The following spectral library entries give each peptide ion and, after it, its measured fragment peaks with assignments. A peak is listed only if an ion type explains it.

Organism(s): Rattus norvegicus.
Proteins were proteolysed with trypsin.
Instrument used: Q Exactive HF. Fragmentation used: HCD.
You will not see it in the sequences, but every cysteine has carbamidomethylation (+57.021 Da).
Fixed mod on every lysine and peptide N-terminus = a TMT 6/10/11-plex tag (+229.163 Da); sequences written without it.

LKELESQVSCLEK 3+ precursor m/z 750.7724
101.072	5	immonium Q
102.055	4	immonium E
133.043	3	immonium C(cam)
216.097	4	int. SQ
230.170	53	intact tag
248.070	6	int. SC
343.256	7	b1
350.761	5	b2^2+
376.276	67	y1
389.721	5	y4^2+
415.282	17	b3^2+
471.823	12	b4^2+
505.319	52	y2
536.345	36	b5^2+
579.860	19	b6^2+
618.404	35	y3
634.885	20	b7-H2O^2+
643.891	100	b7^2+
693.424	60	b8^2+
727.936	6	b9-H2O^2+
736.941	31	b9^2+
744.770	19	p-H2O^3+
745.100	42	p-NH3^3+
778.434	30	y4
807.952	8	b10-H2O^2+
816.953	10	b10^2+
847.452	3	y5-H2O
865.466	96	y5
873.500	11	b11^2+
938.023	9	b12^2+
964.537	27	y6
1071.691	9	b5
1092.593	5	y7
1158.708	6	b6
1179.617	10	y8
1286.771	7	b7
1308.681	4	y9
1385.844	7	b8
ID confidence: 99%

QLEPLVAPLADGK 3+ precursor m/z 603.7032
102.055	26	immonium E
230.171	39	intact tag
282.181	8	int. APL
376.275	100	y1
415.255	11	y6^2+
433.300	38	y2
471.315	7	b2
548.325	32	y3
600.357	48	b3
605.386	14	y10^2+
619.364	46	y4
732.442	14	y5
810.487	44	b5
811.503	17	y6-H2O
829.485	19	y6
909.558	24	b6
980.595	21	b7
ID confidence: 99%